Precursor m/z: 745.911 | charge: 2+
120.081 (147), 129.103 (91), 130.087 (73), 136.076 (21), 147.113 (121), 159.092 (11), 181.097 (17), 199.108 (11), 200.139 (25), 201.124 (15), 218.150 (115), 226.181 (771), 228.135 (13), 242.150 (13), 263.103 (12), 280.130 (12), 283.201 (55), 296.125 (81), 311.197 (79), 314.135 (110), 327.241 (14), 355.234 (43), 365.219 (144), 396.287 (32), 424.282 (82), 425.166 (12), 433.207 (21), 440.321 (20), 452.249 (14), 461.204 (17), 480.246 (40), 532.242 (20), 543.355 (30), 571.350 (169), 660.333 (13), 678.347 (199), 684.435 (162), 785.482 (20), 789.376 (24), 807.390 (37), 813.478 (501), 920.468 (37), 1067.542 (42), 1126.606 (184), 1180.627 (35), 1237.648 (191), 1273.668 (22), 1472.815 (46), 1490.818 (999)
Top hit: RPGLFLEPTDFAK [fairly confident]
Monoisotopic mass: 1489.7929 Da
Bond coverage: 10 of 12
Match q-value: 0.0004
Protein's organism: Sordaria macrospora
Measured neutral mass: 1489.807 Da
Order taken from the database: R1-P2, P8-T9
Annotated peaks: 147.113 [y1 +K]; 218.150 [y2 +A]; 365.219 [y3 +F]; 480.246 [y4 +D]; 678.347 [y6 +PT]; 807.390 [y7 +E]; 920.468 [y8 +L]; 1067.542 [y9 +F]; 1180.627 [y10 +L]; 1237.648 [y11 +G]; 1273.668 [b11]; 129.103 [y1-H2O]; 130.087 [y1-NH3]; 200.139 [y2-H2O]; 201.124 [y2-NH3]; 660.333 [y6-H2O]; 789.376 [y7-H2O]; 296.125 [internal PTD-H2O]; 314.135 [internal PTD]; 461.204 [internal PTDF]; 532.242 [internal PTDFA]; 120.081 [F immonium]

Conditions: Sample from Sordaria macrospora. The study establishes TurboID-based proximity labeling (BioID) in the filamentous fungus Sordaria macrospora, using the STRIPAK complex interactor SCI1 as bait. Four biological replicates of a deletion strain complemented with SCI1-TurboID and four of a control strain expressing free TurboID were biotin-boosted, and biotinylated proteins were affinity-enriched and quantified label-free. Sample conditions: material: mycelium; medium: Sordaria Westergaard's medium with 50 nM biotin and 40 mg/L arginine; time: 4 days growth; treatment: biotin boost 10 µM, 30 min; extract: biotin affinity purification (Strep-Tactin). Enzyme used for proteolysis: trypsin. The instrument used was Q Exactive HF. Processing: isotope clusters collapsed and converted to charge 1; other peaks left as measured.